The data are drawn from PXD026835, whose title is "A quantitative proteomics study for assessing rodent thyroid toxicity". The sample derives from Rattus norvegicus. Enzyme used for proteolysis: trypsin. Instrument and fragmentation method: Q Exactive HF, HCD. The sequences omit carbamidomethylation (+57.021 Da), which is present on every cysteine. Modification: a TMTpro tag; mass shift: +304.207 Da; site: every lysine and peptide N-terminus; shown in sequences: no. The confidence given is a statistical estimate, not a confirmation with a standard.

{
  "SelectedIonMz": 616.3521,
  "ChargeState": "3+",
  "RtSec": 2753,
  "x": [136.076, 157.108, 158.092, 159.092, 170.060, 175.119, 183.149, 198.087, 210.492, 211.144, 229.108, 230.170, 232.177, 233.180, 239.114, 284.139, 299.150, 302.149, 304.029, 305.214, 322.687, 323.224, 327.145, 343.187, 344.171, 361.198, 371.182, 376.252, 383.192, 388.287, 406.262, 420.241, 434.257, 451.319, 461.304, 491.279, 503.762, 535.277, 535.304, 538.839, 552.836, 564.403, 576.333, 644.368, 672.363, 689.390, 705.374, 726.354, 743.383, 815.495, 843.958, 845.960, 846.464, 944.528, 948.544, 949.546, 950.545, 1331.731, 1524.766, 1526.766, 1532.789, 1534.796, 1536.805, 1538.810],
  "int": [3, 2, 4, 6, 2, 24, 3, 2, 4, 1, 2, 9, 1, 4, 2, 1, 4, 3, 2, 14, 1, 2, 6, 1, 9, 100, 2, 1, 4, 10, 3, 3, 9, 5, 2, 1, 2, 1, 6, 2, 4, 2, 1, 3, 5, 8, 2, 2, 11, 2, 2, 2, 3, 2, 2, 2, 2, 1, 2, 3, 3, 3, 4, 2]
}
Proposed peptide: ETHKPLGDWR - 99%
PTMs: only the fixed ones
Bonds covered: 6 of 9
Stretches of unproven order: P5-D8
Explained peaks: 361.198 is y2 | 175.119 is y1 | 305.214 is intact tag | 743.383 is y6 | 344.171 is y2-NH3 | 434.257 is b1 | 159.092 is imm W | 535.304 is b2 | 672.363 is b3 | 158.092 is y1-NH3 | 383.192 is internal-PLGD | 552.836 is b4^2+ | 406.262 is a1 | 644.368 is a3 | 183.149 is internal-PL-CO | 157.108 is y1-H2O | 726.354 is y6-NH3 | 239.114 is internal-TH | 211.144 is internal-PL | 343.187 is y2-H2O